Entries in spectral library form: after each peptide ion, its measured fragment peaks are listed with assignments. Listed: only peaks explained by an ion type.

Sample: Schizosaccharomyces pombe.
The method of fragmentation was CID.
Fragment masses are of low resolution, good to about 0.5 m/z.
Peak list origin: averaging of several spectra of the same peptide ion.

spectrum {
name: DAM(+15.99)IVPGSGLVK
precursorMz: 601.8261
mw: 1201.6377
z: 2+
peak  mass/charge  Intensity [%]  ion
1  316.1  1  b3-H2O
2  334.1  10  b3
3  419.3  3  a4
4  447.2  15  b4
5  508.9  14  y10^2
6  518.3  4  a5
7  528.2  6  b5-H2O
8  546.3  57  b5
9  639.5  2  y7-H2O
10  657.3  100  y7
11  756.5  31  y8
12  869.5  16  y9
13  1056.5  2  b11
}
Match confidence: 0.99

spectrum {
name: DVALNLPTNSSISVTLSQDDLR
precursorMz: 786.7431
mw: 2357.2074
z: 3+
peak  mass/charge  Intensity [%]  ion
1  288.1  10  y2
2  518.3  27  y4
3  626.4  44  b6
4  646.4  38  y5
5  647.4  10  y5 13C
6  697.4  18  b14-H2O^2
7  733.3  100  y6
8  734.4  20  y6 13C
9  748.1  25  b15-H2O^2
10  804.6  47  b16-H2O^2
11  813.6  13  b16^2
12  846.4  20  y7
13  857.2  23  b17^2
14  867.1  83  y16^2
15  923.7  34  y17^2
16  947.5  29  y8
17  980.7  46  y18^2
18  1037.3  16  y19^2
19  1092.7  18  b21^2
}
Match confidence: 0.99

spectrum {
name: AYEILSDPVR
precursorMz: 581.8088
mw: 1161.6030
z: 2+
peak  mass/charge  Intensity [%]  ion
1  207.1  13  a2
2  235.1  19  b2
3  364.2  23  b3
4  371.3  66  y3
5  372.3  6  y3 13C
6  449.3  9  a4
7  464.8  6  y8^2
8  477.2  38  b4
9  486.3  76  y4
10  487.3  5  y4 13C
11  546.5  36  y9^2
12  572.5  76  prec-H2O^2
13  590.3  13  b5
14  659.3  14  b6-H2O
15  668.4  5  y6-H2O
16  677.3  49  b6
17  678.3  6  b6 13C
18  686.4  100  y6
19  687.3  11  y6 13C
20  774.4  8  b7-H2O
21  792.3  22  b7
22  799.5  49  y7
23  800.5  6  y7 13C
24  928.5  32  y8
25  929.5  4  y8 13C
26  988.5  10  b9
}
Match confidence: 0.99